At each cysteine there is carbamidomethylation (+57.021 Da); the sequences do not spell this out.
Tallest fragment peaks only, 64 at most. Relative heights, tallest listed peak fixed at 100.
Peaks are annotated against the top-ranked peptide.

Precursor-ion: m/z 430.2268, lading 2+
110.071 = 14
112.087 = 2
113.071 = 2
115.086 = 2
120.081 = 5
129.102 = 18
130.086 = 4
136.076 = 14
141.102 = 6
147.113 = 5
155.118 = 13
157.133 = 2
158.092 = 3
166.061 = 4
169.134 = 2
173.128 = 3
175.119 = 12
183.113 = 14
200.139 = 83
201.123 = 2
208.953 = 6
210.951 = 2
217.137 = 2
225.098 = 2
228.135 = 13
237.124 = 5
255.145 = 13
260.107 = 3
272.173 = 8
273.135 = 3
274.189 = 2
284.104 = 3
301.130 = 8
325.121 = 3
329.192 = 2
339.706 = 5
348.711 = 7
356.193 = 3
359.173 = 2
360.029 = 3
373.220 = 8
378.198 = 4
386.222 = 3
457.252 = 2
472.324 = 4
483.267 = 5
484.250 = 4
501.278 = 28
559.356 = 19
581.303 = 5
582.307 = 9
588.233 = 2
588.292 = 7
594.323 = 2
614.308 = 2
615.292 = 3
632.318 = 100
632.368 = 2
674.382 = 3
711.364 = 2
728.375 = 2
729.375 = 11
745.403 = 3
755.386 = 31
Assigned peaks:
| m/z | ion |
|---|---|
| 112.087 | immonium R-NH3 |
| 158.092 | y1-NH3 |
| 175.119 | y1 |
| 200.139 | a2 |
| 228.135 | b2 |
| 255.145 | y2-NH3 |
| 260.107 | internal MQ |
| 272.173 | y2 |
| 356.193 | y3-NH3 |
| 359.173 | b3 |
| 373.220 | y3 |
| 483.267 | y4-H2O |
| 484.250 | y4-NH3 |
| 501.278 | y4 |
| 614.308 | y5-H2O |
| 615.292 | y5-NH3 |
| 632.318 | y5 |
| 728.375 | y6-NH3 |
| 745.403 | y6 |
First choice: NIMQTPR
Match probability: 99%
Calculated mass: 858.4382 Da
Precursor mass error: +1.0 ppm
Share of listed intensity explained: 53%
Source protein: Large ribosomal subunit protein uL5 (rplE, A0A857DH85)
Species: Dehalobacter restrictus
Measured neutral mass: 858.439 Da

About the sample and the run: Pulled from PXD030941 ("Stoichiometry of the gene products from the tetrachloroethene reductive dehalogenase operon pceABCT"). The sample originates from Dehalobacter restrictus. Protease for the digest: trypsin. The mass spectrometer used was Orbitrap Exploris 480, with HCD as the fragmentation method.